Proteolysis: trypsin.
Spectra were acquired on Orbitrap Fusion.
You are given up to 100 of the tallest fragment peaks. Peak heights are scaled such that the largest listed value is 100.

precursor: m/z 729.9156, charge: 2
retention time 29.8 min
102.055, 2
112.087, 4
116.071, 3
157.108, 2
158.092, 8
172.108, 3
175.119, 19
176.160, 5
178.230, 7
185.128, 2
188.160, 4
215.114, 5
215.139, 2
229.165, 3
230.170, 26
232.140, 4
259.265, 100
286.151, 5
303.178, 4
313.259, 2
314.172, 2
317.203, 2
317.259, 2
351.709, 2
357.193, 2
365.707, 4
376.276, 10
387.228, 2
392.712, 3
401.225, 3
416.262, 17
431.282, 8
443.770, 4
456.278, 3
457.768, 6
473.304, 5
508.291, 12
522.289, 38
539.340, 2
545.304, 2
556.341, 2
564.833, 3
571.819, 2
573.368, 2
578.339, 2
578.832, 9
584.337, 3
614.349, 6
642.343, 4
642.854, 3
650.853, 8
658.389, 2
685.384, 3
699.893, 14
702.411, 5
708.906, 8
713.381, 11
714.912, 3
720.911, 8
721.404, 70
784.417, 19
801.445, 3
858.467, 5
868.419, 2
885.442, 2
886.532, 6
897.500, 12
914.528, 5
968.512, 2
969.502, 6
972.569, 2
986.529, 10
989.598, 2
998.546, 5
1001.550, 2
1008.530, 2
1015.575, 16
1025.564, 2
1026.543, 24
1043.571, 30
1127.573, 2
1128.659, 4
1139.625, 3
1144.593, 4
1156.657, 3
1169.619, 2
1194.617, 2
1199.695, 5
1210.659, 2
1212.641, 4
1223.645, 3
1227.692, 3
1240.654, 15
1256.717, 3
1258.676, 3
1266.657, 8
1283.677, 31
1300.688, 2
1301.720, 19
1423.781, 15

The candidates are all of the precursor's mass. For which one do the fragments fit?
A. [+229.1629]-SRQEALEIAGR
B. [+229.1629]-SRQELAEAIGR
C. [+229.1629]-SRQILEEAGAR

A, i.e. [+229.1629]-SRQEALEIAGR. b and y ions matched to peaks: 22 for A, 16 for B and 10 for C.

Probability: 99%
Peak identities: 175.119 [y1] | 232.140 [y2] | 303.178 [y3] | 416.262 [y4] | 545.304 [y5] | 658.389 [y6] | 858.467 [y8] | 986.529 [y9] | 571.819 [y10++] | 317.203 [b1] | 473.304 [b2] | 801.445 [b5] | 401.225 [b5++] | 914.528 [b6] | 457.768 [b6++] | 1043.571 [b7] | 522.289 [b7++] | 1156.657 [b8] | 578.832 [b8++] | 1227.692 [b9] | 614.349 [b9++] | 642.854 [b10++] | 157.108 [y1-H2O] | 158.092 [y1-NH3] | 215.114 [y2-NH3] | 286.151 [y3-NH3] | 968.512 [y9-H2O] | 969.502 [y9-NH3] | 456.278 [b2-NH3] | 584.337 [b3-NH3] | 713.381 [b4-NH3] | 784.417 [b5-NH3] | 392.712 [b5-NH3++] | 897.500 [b6-NH3] | 1025.564 [b7-H2O] | 1026.543 [b7-NH3] | 1139.625 [b8-NH3] | 1210.659 [b9-NH3] | 573.368 [a3] | 886.532 [a6] | 1015.575 [a7] | 1128.659 [a8] | 1199.695 [a9] | 720.911 [parent-H2O++] | 721.404 [parent-NH3++] | 185.128 [internal-AL] | 314.172 [internal-EAL] | 102.055 [imm. E] | 112.087 [imm. R-NH3] | 230.170 [tag ion]